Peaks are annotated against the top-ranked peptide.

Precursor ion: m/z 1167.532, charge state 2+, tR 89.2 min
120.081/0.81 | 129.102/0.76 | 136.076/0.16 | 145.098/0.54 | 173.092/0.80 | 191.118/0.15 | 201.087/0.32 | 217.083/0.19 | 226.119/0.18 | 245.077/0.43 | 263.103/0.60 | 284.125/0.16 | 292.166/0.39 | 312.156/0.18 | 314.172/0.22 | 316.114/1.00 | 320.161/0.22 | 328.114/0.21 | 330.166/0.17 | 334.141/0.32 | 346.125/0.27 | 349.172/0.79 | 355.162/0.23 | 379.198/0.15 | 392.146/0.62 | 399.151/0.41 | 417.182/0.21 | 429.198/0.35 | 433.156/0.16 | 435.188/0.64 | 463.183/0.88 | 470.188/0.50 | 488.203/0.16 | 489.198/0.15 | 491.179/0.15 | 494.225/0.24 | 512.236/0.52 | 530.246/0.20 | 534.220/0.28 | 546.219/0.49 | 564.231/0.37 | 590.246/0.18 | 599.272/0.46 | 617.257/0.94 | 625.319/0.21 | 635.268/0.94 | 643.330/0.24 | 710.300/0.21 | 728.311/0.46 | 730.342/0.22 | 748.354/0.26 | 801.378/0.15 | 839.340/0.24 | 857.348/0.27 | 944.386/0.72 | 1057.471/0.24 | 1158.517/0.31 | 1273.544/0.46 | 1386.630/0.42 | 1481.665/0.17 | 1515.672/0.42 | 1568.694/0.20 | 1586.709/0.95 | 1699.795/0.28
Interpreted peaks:
349.172,y3 +KDS
512.236,y4 +Y
599.272,y5 +S
728.311,y6 +E
857.348,y7 +E
944.386,y8 +S
1057.471,y9 +L
1158.517,y10 +T
1273.544,y11 +D
1386.630,y12 +L
1515.672,y13 +E
1586.709,y14 +A
1699.795,y15 +I
173.092,b2 +TA
320.161,b3 +F
435.188,b4 +D
564.231,b5 +E
635.268,b6 +A
748.354,b7 +I
494.225,y4-H2O
710.300,y6-H2O
839.340,y7-H2O
1568.694,y14-H2O
546.219,b5-H2O
617.257,b6-H2O
730.342,b7-H2O
801.378,b8-H2O
145.098,a2
292.166,a3
201.087,int(EA)
217.083,int(DT)
245.077,int(DE)
263.103,int(FD)
312.156,int(LDT-H2O)
314.172,int(EAI)
316.114,int(DEA)
328.114,int(SEE-H2O)
330.166,int(LDT)
334.141,int(AFD)
346.125,int(SEE)
379.198,int(SYK)
392.146,int(FDE)
429.198,int(DEAI)
433.156,int(SEES)
463.183,int(AFDE)
120.081,immonium F
136.076,immonium Y
Best match: TAFDEAIAELDTLSEESYKDS
Probability correct: 99%
Modified residues: none
Monoisotopic mass: 2333.0434 Da
Bond coverage: 17 of 20
Protein match: 14-3-3 protein zeta/delta (YWHAZ, P63104)
Residues: 194-214
Precursor neutral mass: 2333.049 Da
Order not fixed by the main ion series: T1-A2, K19-S21

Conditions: The sample comes from Homo sapiens. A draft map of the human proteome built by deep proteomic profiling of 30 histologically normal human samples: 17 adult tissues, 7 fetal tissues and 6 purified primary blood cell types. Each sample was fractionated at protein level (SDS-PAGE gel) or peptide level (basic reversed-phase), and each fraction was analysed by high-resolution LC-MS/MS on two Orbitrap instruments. Conditions of this sample: clinical group: histologically normal; time: fetal; material: liver; extract: basic reversed-phase peptide fractionation; method: basic reversed-phase fractionation, LTQ Orbitrap Elite; fraction: 18. MS2 fragmentation method: HCD.